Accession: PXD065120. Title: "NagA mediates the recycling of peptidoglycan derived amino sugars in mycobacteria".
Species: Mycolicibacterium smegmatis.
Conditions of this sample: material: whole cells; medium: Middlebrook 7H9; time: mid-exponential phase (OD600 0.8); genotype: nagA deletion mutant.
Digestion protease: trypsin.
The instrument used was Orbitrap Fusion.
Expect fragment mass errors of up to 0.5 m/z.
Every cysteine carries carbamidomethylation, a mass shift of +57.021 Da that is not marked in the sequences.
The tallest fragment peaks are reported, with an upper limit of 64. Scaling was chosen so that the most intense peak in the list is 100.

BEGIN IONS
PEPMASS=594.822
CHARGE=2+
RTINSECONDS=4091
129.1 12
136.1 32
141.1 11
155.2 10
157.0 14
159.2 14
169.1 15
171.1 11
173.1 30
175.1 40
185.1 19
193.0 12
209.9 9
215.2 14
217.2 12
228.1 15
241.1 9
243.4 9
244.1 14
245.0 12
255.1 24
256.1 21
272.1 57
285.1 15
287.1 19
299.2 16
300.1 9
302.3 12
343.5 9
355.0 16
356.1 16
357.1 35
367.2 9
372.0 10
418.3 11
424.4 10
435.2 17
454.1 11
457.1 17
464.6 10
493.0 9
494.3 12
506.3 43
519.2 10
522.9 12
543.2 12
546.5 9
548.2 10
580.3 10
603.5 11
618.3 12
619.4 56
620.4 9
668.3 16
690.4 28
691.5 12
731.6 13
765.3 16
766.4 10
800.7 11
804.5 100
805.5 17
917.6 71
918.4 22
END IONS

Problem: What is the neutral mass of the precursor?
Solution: The expression (m/z − 1.00728) × 2 evaluates to 1187.629 Da.

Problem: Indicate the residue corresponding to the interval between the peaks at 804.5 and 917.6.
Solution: Spacing 113.1 -> leucine or isoleucine (L/I), residue mass 113.1.

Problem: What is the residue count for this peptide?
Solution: Length: 11 residues.

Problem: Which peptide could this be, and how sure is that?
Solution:
- DGVINALAYPR (confidence 99%)

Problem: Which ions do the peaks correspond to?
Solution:
m/z 136.1: Imm-Y
m/z 155.2: b2-H2O
m/z 173.1: b2
m/z 175.1: y1
m/z 244.1: a3
m/z 255.1: y2-NH3 or b3-NH3
m/z 272.1: y2 or b3
m/z 367.2: b4-H2O
m/z 418.3: y3-NH3
m/z 435.2: y3
m/z 506.3: y4
m/z 619.4: y5
m/z 620.4: y5+i
m/z 690.4: y6
m/z 691.5: y6+i
m/z 804.5: y7
m/z 805.5: y7+i
m/z 917.6: y8
m/z 918.4: y8+i

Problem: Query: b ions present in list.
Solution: b2.

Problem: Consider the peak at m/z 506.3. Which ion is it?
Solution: That peak, m/z 506.3, is y4: the last 4 residues (AYPR), charge 1+.